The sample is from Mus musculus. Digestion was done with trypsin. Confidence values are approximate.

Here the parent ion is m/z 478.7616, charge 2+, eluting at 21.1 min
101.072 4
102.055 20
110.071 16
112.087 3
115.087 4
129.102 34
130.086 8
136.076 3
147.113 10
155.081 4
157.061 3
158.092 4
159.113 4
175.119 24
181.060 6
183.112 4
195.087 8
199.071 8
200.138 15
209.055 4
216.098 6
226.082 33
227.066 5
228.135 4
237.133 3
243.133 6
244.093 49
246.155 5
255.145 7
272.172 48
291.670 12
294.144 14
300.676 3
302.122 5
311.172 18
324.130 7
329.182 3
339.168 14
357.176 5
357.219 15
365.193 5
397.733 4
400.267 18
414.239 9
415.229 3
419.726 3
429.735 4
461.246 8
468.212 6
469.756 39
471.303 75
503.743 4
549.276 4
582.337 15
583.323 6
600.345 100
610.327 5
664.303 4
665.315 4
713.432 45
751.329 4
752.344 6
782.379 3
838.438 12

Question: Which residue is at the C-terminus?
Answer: R = arginine.

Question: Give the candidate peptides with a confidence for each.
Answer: ENIEAKPR
Match confidence: 0.99

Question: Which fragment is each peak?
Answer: {"600.345": "y(5)", "471.303": "y(4)", "244.093": "b(2)", "272.172": "y(2)", "713.432": "y(6)", "469.756": "parent-H2O²⁺", "226.082": "b(2)-H2O", "175.119": "y(1)", "102.055": "a(1)", "400.267": "y(3)", "200.138": "int AK", "582.337": "y(5)-H2O", "357.219": "y(6)²⁺", "339.168": "b(3)-H2O", "291.670": "y(5)-H2O²⁺", "414.239": "y(7)²⁺", "255.145": "y(2)-NH3", "583.323": "y(5)-NH3", "243.133": "int IE", "216.098": "a(2)", "468.212": "b(4)-H2O", "227.066": "b(2)-NH3", "357.176": "b(3)", "228.135": "int NI", "158.092": "y(1)-NH3", "112.087": "Imm-R-NH3", "300.676": "y(5)²⁺", "329.182": "a(3)"}

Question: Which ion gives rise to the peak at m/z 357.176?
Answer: The peak at m/z 357.176 belongs to b(3), i.e. the first 3 residues (ENI), charge 1+.